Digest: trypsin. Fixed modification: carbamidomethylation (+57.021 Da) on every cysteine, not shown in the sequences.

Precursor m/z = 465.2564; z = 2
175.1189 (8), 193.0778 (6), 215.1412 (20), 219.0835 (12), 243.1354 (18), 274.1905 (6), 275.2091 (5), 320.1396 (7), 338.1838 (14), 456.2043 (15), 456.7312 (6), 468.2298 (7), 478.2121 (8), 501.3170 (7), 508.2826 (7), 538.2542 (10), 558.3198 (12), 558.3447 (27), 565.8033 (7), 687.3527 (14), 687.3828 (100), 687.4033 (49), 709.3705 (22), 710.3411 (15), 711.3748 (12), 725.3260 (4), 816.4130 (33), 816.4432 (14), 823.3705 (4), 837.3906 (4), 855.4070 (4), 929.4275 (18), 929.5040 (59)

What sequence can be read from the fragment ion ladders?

The neutral mass of the precursor (m/z 465.2564, 2+) is 928.498 Da.

Here is the y series, read from the C-terminus and starting from water plus a proton (19.018):
y1 175.1189: +156.1011 = R
y2 274.1905: +99.0716 = V
y? 501.3170: +227.1265 = maybe A + R, or L/I + N, or Q + V; order not shown
y? 558.3447: +57.0277 = G
y? 687.3828: +129.0381 = E
y? 816.4130: +129.0302 = E
Taking the last y ion from MH+ leaves 113.09 = L/I

That gives LEEG(227.1265 Da)VR; these steps do not settle the rest. L stands for leucine or isoleucine, which have the same mass.

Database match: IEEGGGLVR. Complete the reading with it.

227.1265: GGL, 227.127 by calculation
The peptide's calculated mass is 928.498 Da.

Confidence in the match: confident
Peak annotations:
| m/z | ion |
|---|---|
| 175.1189 | y1 |
| 274.1905 | y2 |
| 501.3170 | y5 |
| 558.3447 | y6 |
| 687.3828 | y7 |
| 816.4130 | y8 |
| 243.1354 | b2 |
| 215.1412 | a2 |